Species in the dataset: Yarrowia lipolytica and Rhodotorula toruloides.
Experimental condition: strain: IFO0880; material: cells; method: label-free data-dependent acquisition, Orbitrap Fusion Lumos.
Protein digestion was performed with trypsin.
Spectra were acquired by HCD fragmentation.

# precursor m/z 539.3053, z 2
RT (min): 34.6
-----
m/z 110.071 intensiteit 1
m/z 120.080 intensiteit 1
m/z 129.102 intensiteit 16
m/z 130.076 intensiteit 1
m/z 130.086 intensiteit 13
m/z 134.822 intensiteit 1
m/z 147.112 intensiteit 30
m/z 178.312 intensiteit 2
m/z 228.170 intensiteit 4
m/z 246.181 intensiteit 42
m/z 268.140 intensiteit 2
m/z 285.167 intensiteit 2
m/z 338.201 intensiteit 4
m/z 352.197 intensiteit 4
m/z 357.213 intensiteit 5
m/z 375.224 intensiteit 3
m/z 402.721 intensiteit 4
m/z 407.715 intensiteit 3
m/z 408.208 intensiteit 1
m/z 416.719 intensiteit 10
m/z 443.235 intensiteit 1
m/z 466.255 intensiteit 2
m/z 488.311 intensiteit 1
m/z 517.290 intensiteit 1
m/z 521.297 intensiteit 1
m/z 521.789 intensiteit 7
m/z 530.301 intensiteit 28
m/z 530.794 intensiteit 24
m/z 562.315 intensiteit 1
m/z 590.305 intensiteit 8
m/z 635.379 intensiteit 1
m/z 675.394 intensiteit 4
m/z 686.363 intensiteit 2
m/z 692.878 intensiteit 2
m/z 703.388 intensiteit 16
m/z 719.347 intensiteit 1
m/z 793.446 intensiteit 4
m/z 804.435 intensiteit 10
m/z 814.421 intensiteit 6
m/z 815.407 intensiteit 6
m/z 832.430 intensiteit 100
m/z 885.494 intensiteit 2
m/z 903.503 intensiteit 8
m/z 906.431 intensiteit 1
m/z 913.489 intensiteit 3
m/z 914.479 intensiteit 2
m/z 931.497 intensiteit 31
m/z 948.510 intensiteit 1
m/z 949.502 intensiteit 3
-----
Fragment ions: y(1) +K (147.112), y(2) +V (246.181), y(3) +E (375.224), y(4) +L (488.311), y(5) +F (635.379), y(7) +GT (793.446), b(2) +QR (285.167), b(4) +GT (443.235), b(5) +F (590.305), b(6) +L (703.388), b(6)++ (352.197), b(7) +E (832.430), b(7)++ (416.719), b(8) +V (931.497), b(8)++ (466.255), y(1)-H2O (129.102), y(1)-NH3 (130.086), y(2)-H2O (228.170), y(3)-H2O (357.213), b(2)-NH3 (268.140), b(6)-NH3 (686.363), b(7)-H2O (814.421), b(7)-NH3 (815.407), b(7)-H2O++ (407.715), b(7)-NH3++ (408.208), b(8)-H2O (913.489), b(8)-NH3 (914.479), a(6) (675.394), a(7) (804.435), a(8) (903.503), prec-H2O++ (530.301), prec-NH3++ (530.794), imm F (120.080)
Leading candidate: QRGTFLEVK (prob. 99%)
Monoisotopic mass: 1076.5978 Da; Explained intensity: 92%; Cleavages seen: 6 of 8; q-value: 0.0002; Order taken from the database: Q1-R2, G3-T4